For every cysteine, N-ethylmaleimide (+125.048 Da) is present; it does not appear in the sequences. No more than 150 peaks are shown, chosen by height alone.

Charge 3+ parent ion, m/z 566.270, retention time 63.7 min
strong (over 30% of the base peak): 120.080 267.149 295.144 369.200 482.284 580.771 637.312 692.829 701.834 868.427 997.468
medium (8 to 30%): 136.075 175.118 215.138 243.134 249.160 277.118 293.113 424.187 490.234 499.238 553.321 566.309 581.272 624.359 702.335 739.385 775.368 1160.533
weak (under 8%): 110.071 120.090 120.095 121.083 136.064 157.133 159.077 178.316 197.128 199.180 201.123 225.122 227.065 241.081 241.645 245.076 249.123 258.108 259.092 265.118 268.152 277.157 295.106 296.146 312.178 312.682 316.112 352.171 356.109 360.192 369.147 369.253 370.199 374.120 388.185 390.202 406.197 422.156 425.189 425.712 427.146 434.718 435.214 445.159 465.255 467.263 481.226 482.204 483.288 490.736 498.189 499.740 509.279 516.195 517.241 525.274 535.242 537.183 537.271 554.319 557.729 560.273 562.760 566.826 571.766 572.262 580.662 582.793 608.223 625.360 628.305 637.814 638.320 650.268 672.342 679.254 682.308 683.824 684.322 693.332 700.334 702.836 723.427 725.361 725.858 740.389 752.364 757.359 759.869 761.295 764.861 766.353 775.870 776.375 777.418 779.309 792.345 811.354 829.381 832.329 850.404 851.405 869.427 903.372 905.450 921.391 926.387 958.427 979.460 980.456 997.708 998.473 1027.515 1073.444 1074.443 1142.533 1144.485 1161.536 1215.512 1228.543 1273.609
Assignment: FFELYEEDAAIGHR
Probability correct: 0.99
Modified residues: none
Formula: C78H109N19O24
Monoisotopic mass: 1695.7893 Da
Matched intensity: 87%
Backbone bonds with an ion: 13 of 13
Assigned peaks: 175.118 y1 | 312.178 y2 | 369.200 y3 | 482.284 y4 | 241.645 y4^2+ | 553.321 y5 | 624.359 y6 | 739.385 y7 | 868.427 y8 | 434.718 y8^2+ | 997.468 y9 | 499.238 y9^2+ | 1160.533 y10 | 580.771 y10^2+ | 1273.609 y11 | 637.312 y11^2+ | 701.834 y12^2+ | 775.368 y13^2+ | 295.144 b2 | 424.187 b3 | 537.271 b4 | 700.334 b5 | 829.381 b6 | 958.427 b7 | 1073.444 b8 | 1144.485 b9 | 1215.512 b10 | 352.171 y3-NH3 | 465.255 y4-NH3 | 425.712 y8-H2O^2+ | 979.460 y9-H2O | 490.234 y9-H2O^2+ | 1142.533 y10-H2O | 571.766 y10-H2O^2+ | 628.305 y11-H2O^2+ | 692.829 y12-H2O^2+ | 267.149 a2 | 509.279 a4 | 672.342 a5 | 560.273 precursor-H2O^3+ | 215.138 internal-EL-CO | 225.122 internal-EL-H2O | 227.065 internal-ED-H2O | 241.081 internal-EE-H2O | 243.134 internal-EL | 245.076 internal-ED | 249.123 internal-FE-CO | 258.108 internal-DAA | 259.092 internal-EE | 265.118 internal-YE-CO | 277.118 internal-FE | 293.113 internal-YE | 316.112 internal-EDA | 356.109 internal-EED-H2O | 374.120 internal-EED | 388.185 internal-ELY-H2O | 390.202 internal-FEL | 406.197 internal-ELY | 422.156 internal-YEE | 445.159 internal-EEDA | 535.242 internal-ELYE | 537.183 internal-YEED | 110.071 imm H | 120.080 imm F | 136.075 imm Y | 121.083 imm F isotope | 268.152 a2 isotope | 296.146 b2 isotope | 425.189 b3 isotope | 483.288 y4 isotope | 490.736 y9-H2O^2+ isotope | 499.740 y9^2+ isotope | 554.319 y5 isotope | 572.262 y10-H2O^2+ isotope | 581.272 y10^2+ isotope | 625.360 y6 isotope | 637.814 y11^2+ isotope | 638.320 y11^2+ 2nd isotope | 693.332 y12-H2O^2+ isotope | 702.335 y12^2+ isotope | 702.836 y12^2+ 2nd isotope | 740.389 y7 isotope | 775.870 y13^2+ isotope | 776.375 y13^2+ 2nd isotope | 869.427 y8 isotope | 980.456 y9-H2O isotope | 998.473 y9 isotope | 1074.443 b8 isotope | 1161.536 y10 isotope

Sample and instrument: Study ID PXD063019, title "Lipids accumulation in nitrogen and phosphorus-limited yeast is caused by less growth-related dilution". Species listed for the study: Yarrowia lipolytica and Rhodotorula toruloides. The sample: strain: IFO0880; material: cells; method: label-free data-dependent acquisition, Orbitrap Fusion Lumos. The protease used was trypsin. Fragmentation | HCD.